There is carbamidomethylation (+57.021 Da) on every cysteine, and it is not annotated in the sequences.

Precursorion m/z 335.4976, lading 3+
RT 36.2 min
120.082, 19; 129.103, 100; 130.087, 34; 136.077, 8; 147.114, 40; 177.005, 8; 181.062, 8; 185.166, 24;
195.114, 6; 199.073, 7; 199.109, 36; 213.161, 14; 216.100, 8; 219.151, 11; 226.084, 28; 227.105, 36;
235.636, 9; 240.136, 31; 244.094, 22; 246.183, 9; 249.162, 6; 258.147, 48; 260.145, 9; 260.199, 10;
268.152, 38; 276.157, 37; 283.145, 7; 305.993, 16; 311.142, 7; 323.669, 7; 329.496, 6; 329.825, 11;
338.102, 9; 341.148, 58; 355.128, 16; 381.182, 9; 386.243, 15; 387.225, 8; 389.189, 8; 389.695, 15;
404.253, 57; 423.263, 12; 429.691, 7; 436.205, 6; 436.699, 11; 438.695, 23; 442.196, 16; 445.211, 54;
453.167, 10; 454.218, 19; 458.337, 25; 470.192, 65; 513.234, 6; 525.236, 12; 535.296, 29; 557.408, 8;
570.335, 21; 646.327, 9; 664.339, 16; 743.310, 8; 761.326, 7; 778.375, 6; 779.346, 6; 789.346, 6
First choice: PENEMKEK
Confidence: 99%
Close rivals: n/a
PTMs: none
Elemental formula: C41H69N11O16S
Mass error: +6.5 ppm
Share of listed intensity explained: 70%
From protein: Tumor necrosis factor alpha-induced protein 3 (TNFAIP3, P21580)
Observed mass: 1003.471 Da
Residues whose order the peaks leave open: none
Labelled peaks: y1 147.114; y2 276.157; y3 404.253; y4 535.296; y4++ 268.152; y5 664.339; y6 778.375; y6++ 389.695; y7++ 454.218; b2 227.105; b3 341.148; b4 470.192; b7++ 429.691; y1-H2O 129.103; y1-NH3 130.087; y2-H2O 258.147; y3-H2O 386.243; y3-NH3 387.225; y5-H2O 646.327; y5-H2O++ 323.669; y6-NH3++ 381.182; y7-H2O++ 445.211; b4-NH3 453.167; a2 199.109; a4 442.196; precursor-H2O+++ 329.496; precursor-NH3+++ 329.825; int(EN-CO) 216.100; int(EN-H2O) 226.084; int(EN) 244.094; int(MK) 260.145; int(EMK) 389.189

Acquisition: Derived from Homo sapiens. Precursors were fragmented using HCD.